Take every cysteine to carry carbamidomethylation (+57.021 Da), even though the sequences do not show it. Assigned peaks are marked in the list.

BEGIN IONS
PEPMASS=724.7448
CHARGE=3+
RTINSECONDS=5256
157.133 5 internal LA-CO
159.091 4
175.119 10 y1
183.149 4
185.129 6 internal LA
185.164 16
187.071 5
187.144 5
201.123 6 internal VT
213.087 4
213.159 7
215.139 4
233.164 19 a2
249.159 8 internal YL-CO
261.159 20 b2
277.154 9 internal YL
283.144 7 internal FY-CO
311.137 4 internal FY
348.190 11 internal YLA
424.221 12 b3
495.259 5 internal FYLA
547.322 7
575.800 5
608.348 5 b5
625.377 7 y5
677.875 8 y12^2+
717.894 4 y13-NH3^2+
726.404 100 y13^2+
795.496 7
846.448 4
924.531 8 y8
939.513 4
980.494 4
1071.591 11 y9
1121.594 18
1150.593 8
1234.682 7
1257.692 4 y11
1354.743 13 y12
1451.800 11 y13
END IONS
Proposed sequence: LFYLALPPSVFEAVTVHIR, probability 0.99
Explained intensity: 72% | Measured neutral mass: 2171.213 Da

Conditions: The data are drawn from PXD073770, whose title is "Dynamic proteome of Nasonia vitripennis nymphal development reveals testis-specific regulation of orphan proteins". Derived from Nasonia vitripennis. The peptides result from digestion with trypsin. Spectra were acquired on Q Exactive HF.